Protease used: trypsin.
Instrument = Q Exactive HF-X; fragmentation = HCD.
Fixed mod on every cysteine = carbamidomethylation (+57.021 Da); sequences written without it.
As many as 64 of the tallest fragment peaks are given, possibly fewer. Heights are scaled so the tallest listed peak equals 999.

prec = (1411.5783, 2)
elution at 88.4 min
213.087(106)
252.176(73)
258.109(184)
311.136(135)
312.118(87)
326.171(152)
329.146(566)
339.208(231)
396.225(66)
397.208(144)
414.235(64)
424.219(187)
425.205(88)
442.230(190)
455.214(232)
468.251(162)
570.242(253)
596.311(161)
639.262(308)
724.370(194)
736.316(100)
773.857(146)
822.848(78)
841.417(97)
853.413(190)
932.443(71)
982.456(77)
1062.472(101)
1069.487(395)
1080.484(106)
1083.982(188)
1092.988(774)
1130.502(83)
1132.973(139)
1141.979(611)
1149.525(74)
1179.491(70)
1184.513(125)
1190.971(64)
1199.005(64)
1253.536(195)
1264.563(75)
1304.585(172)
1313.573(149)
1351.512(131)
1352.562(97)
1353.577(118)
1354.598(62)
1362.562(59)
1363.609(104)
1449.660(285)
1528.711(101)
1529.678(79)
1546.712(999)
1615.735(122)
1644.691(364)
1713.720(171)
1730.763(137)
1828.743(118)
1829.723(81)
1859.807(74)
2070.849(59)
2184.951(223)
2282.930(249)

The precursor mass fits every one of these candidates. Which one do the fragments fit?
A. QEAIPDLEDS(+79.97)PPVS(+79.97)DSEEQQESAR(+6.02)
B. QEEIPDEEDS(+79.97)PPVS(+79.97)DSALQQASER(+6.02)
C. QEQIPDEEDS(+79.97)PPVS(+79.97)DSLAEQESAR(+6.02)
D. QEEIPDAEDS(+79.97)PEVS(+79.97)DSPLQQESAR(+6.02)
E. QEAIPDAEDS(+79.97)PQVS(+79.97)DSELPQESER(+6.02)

Candidate A: QEAIPDLEDS(+79.97)PPVS(+79.97)DSEEQQESAR(+6.02). The b and y ion matches total 16 for A, 5 for B, 5 for C, 6 for D and 6 for E.

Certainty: 0.99
Fragment annotation:
- 252.176: y2
- 339.208: y3
- 468.251: y4
- 596.311: y5
- 724.370: y6
- 853.413: y7
- 982.456: y8
- 1069.487: y9
- 1184.513: y10
- 1351.512: y11
- 1644.691: y14
- 822.848: y14^2
- 1190.971: y20^2
- 258.109: b2
- 329.146: b3
- 442.230: b4
- 1253.536: y11-H3PO4
- 1449.660: y13-H3PO4
- 1546.712: y14-H3PO4
- 773.857: y14-H3PO4^2
- 1713.720: y15-H3PO4
- 1828.743: y16-H3PO4
- 2070.849: y18-H3PO4
- 2282.930: y20-H3PO4
- 1141.979: y20-H3PO4^2
- 311.136: b3-H2O
- 312.118: b3-NH3
- 424.219: b4-H2O
- 425.205: b4-NH3
- 1080.484: b10-H3PO4
- 414.235: a4
- 213.087: internal PD
- 326.171: internal IPD
- 397.208: internal AIPD
- 455.214: internal PDLE
- 570.242: internal PDLED